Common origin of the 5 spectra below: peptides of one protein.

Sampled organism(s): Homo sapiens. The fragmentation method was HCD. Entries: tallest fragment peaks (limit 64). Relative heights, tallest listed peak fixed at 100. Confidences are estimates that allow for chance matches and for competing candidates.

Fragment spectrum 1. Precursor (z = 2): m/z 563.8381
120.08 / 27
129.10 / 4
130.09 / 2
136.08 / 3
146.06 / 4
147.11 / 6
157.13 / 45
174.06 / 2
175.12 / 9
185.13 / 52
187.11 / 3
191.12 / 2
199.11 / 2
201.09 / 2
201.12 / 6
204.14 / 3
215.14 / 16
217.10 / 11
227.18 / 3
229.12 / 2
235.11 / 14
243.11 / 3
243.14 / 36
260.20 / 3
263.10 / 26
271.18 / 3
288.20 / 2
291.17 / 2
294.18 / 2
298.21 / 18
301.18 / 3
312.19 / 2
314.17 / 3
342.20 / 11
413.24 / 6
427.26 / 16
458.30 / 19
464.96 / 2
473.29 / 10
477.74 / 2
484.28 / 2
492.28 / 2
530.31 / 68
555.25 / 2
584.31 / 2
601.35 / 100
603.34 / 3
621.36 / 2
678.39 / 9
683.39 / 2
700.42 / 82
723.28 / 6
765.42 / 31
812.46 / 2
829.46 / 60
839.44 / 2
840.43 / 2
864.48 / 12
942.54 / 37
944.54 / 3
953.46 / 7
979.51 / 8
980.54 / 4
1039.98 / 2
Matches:
1. AILEVAGGQLR (prob. 99%)
Identified fragments: 601.35 = y6; 700.42 = y7; 530.31 = y5; 829.46 = y8; 185.13 = b2; 157.13 = a2; 942.54 = y9; 243.14 = int LE; 298.21 = b3; 215.14 = int LE-28; 427.26 = b4; 342.20 = int LEV; 473.29 = y4; 175.12 = y1; 413.24 = int LEVA; 201.12 = int EV-28; 271.18 = y2-17; 243.11 = int GGQ; 301.18 = y6(2+); 227.18 = int IL; 288.20 = y2; 683.39 = y7-17; 229.12 = int EV

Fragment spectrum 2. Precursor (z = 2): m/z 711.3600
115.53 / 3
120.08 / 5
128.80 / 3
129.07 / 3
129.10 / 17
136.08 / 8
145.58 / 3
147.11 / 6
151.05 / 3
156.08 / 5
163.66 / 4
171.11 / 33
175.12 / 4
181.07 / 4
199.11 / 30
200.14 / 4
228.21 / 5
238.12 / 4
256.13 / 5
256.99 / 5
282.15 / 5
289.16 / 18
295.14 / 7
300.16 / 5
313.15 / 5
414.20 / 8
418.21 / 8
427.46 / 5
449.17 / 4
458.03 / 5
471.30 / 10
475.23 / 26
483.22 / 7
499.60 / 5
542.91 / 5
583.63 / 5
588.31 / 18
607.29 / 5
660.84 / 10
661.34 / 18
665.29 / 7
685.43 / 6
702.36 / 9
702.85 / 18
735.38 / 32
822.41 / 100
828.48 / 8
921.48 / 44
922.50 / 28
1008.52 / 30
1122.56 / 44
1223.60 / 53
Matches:
1. TPTNSVSFLGENR (prob. 99%)
Identified fragments: 822.41 = y7; 1223.60 = y11; 921.48 = y8; 1122.56 = y10; 171.11 = a2; 735.38 = y6; 1008.52 = y9; 199.11 = b2; 475.23 = y4; 702.85 = parent-17(2+); 588.31 = y5; 289.16 = y2; 660.84 = y12(2+); 702.36 = parent-18(2+); 414.20 = b4; 418.21 = y3; 295.14 = int PTN-18; 483.22 = b5-18; 282.15 = b3-18; 300.16 = b3; 313.15 = int PTN; 120.08 = immonium F; 175.12 = y1

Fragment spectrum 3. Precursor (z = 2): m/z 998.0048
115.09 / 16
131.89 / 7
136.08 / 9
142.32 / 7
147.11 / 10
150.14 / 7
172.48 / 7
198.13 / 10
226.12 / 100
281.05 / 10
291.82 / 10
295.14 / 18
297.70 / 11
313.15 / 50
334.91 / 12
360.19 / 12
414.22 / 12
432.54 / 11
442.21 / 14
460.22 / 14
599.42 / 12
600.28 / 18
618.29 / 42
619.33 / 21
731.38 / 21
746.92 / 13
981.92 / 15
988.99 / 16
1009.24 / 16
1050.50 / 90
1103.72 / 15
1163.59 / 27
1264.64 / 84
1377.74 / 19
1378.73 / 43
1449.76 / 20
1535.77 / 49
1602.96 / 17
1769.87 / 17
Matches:
1. PQSFSAITLSNTEMNNIK (prob. 99%)
Identified fragments: 226.12 = b2; 1050.50 = y9; 1264.64 = y11; 313.15 = b3; 1535.77 = y14; 618.29 = b6; 1163.59 = y10; 619.33 = y5; 731.38 = b7; 1377.74 = y12; 600.28 = b6-18; 295.14 = b3-18; 1769.87 = y16; 988.99 = parent-18(2+); 442.21 = b4-18; 460.22 = b4; 147.11 = y1; 198.13 = a2

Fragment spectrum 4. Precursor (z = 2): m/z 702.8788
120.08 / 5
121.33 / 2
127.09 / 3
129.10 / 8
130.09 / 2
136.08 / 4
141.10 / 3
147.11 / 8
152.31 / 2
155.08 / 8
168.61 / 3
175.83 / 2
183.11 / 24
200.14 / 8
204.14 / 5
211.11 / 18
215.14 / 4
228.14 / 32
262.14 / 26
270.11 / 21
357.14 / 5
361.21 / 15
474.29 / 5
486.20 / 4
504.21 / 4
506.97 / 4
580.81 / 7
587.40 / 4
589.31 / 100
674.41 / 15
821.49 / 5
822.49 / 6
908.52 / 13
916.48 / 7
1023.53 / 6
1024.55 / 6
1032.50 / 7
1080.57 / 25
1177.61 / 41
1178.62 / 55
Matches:
1. LNPGDSFSLLVDK (prob. 99%)
Identified fragments: 589.31 = y11(2+); 1178.62 = y11 13C; 1177.61 = y11; 228.14 = b2; 262.14 = y2; 1080.57 = y10; 270.11 = int PGD; 211.11 = b2-17; 361.21 = y3; 674.41 = y6; 908.52 = y8; 155.08 = int PG; 200.14 = a2; 129.10 = y1-18; 147.11 = y1; 1023.53 = y9; 357.14 = int PGDS; 120.08 = immonium F; 474.29 = y4; 821.49 = y7; 504.21 = int PGDSF; 127.09 = int PG-28; 130.09 = y1-17

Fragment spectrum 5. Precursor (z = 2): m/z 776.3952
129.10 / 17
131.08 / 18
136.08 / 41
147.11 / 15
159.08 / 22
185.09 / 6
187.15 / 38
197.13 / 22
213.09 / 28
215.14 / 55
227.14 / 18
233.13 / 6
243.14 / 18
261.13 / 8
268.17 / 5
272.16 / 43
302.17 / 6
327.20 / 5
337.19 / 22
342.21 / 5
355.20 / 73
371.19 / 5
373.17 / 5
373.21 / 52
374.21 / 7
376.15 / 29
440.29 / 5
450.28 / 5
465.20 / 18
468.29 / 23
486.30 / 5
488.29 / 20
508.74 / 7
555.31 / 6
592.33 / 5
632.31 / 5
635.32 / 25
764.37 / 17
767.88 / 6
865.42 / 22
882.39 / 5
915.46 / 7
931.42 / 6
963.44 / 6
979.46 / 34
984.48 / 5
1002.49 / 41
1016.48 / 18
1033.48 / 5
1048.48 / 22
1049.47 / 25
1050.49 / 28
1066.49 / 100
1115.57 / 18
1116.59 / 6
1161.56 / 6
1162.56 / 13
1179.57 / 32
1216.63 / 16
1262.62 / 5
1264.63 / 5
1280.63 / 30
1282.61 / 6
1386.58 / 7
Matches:
1. SAITLSNTEM(+15.99)NNIK (prob. 99%)
Identified fragments: 1066.49 = y9; 355.20 = b4-18; 215.14 = int IT; 373.21 = b4; 272.16 = b3; 187.15 = int IT-28; 979.46 = y8; 1179.57 = y10; 1280.63 = y11; 1049.47 = y9-17; 635.32 = y5; 468.29 = b5-18; 197.13 = int IT-18; 1048.48 = y9-18; 159.08 = b2; 865.42 = y7; 488.29 = y4; 131.08 = a2; 129.10 = y1-18; 764.37 = y6; 1216.63 = y11-64; 147.11 = y1; 1162.56 = y10-17; 915.46 = y8-64; 1161.56 = y10-18; 767.88 = parent-17(2+); 302.17 = int TLS; 486.30 = b5; 632.31 = y11-17(2+); 1262.62 = y11-18

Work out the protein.
Aprataxin and PNK-like factor (APLF, Q8IW19).

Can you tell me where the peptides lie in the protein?
AILEVAGGQLR (43-53), LNPGDSFSLLVDK (83-95), TPTNSVSFLGENR (158-170), PQSFSAITLSNTEMNNIK (271-288), SAITLSNTEMNNIK (275-288).

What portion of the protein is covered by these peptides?
The coverage comes to 55 of 511 residues, or 11%.